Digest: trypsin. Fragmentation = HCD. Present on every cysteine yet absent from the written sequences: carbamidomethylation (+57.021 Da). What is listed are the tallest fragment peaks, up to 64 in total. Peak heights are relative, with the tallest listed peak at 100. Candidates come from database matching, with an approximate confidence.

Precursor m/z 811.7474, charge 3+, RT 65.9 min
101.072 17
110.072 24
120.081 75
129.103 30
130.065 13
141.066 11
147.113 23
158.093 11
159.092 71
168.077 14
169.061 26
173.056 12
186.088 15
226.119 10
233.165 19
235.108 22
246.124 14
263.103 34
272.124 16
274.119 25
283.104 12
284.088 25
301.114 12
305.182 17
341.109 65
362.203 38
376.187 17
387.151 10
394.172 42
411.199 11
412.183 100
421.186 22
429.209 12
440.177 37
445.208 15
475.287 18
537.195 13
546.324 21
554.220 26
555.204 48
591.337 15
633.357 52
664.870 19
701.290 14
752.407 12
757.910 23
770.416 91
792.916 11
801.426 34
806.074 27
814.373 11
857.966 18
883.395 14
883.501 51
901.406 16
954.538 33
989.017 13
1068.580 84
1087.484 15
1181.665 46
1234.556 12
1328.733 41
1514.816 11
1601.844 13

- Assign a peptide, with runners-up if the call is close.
  QGDGVDFLSWFLNALHSALGGTK (99%)

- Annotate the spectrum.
  101.07  a1
110.07  imm H
120.08  imm F
129.10  y1-18
147.11  y1
158.09  a2
159.09  imm W
168.08  b2-18
169.06  b2-17
173.06  internal GD
186.09  b2
235.11  internal DF-28
246.12  internal SW-28
263.10  internal DF
272.12  internal DGV
274.12  internal SW
283.10  b3-18
284.09  b3-17
301.11  b3
305.18  y3
341.11  b4-17
362.20  y4
376.19  internal DFL
387.15  internal DGVD
421.19  internal SWF
440.18  b5-17
475.29  y5
546.32  y6
554.22  b6-18
555.20  b6-17
591.34  y12^2
633.36  y7
664.87  y13^2
701.29  b7-18
752.41  y8-18
757.91  y14^2
770.42  y8
792.92  y15-17^2
801.43  y15^2
806.07  p-17^3
814.37  b8-18
857.97  y16^2
883.50  y9
901.41  b9-18
954.54  y10
989.02  y18^2
1068.58  y11
1087.48  b10-18
1181.67  y12
1234.56  b11-18
1328.73  y13
1514.82  y14
1601.84  y15

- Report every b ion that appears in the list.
  b2 and b3.